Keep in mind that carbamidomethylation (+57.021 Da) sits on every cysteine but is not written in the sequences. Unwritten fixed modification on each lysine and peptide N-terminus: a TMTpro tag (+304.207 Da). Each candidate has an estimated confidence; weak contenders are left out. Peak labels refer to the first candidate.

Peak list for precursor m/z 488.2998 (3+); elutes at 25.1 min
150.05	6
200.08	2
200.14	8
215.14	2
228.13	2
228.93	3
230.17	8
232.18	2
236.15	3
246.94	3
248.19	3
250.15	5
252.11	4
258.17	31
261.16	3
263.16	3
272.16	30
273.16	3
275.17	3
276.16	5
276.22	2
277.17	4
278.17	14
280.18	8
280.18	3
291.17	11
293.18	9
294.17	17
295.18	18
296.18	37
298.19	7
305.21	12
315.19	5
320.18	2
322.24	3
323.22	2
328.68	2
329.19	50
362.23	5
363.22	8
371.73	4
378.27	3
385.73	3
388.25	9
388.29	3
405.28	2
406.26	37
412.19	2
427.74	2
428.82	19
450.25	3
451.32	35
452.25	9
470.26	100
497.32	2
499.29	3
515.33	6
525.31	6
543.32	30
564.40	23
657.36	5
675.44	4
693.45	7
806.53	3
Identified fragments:
ion	m/z
y1	451.32
y2	564.40
y3	693.45
y4	806.53
b1	406.26
b2	543.32
b2++	272.16
b3	657.36
b3++	329.19
b4++	385.73
b5++	450.25
y3-H2O	675.44
b2-H2O	525.31
b2-H2O++	263.16
b3-H2O++	320.18
a1	378.27
a2	515.33
tag ion	305.21
ID: THNLELK (prob. 99%)
Modifications: only the fixed ones; Calculated monoisotopic mass: 1461.8801 Da; Error: -1.7 ppm; Intensity explained: 39%; Bond coverage: 6 of 6; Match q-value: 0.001; Species: Rattus norvegicus; Residues the ladder does not order: none

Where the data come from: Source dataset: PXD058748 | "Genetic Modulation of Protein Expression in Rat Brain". The sample was sourced from Rattus norvegicus. Conditions of this sample: material: whole brain. The proteins had been digested by trypsin. Acquired on Orbitrap Fusion with HCD.